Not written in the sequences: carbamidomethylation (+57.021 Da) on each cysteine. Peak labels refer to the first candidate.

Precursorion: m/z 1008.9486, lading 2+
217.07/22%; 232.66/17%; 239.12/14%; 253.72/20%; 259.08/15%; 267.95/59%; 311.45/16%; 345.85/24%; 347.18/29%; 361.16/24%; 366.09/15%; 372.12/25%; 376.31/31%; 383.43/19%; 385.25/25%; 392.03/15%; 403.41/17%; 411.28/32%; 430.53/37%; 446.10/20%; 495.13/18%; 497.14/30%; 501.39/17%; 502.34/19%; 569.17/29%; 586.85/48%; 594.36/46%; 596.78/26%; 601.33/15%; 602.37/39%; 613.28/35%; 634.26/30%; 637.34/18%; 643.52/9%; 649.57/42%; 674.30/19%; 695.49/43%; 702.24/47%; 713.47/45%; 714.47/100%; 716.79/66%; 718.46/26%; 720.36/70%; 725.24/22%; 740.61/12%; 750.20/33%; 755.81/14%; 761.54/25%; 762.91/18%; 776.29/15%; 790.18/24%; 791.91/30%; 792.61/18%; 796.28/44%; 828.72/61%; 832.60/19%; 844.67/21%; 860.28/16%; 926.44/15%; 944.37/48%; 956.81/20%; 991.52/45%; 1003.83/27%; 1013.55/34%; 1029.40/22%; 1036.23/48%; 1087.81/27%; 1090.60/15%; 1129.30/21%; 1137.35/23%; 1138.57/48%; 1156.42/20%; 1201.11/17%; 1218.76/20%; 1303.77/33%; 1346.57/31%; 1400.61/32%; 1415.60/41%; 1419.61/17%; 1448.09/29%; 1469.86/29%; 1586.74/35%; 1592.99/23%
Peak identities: 430.53 y4 | 713.47 y7 +PAD | 860.28 y8 +F | 1090.60 y10 +TE | 1419.61 y13 +ETV | 926.44 b9 | 1156.42 b11 +TE | 1303.77 b12 +F | 1400.61 b13 +P | 1586.74 b15 +AD | 1138.57 b11-H2O
Peptide candidates:
1) GTHEDGETVTEFPADPEGK isolated at M+1 (very weak, 30%)
2) none of these (moderate, 70%)
Neutral mass: 2015.883 Da (M+1 peak)

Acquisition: Enzymatic digestion was performed using trypsin. Fragmentation was done with HCD. MS2 resolution: low (0.5 m/z tolerance).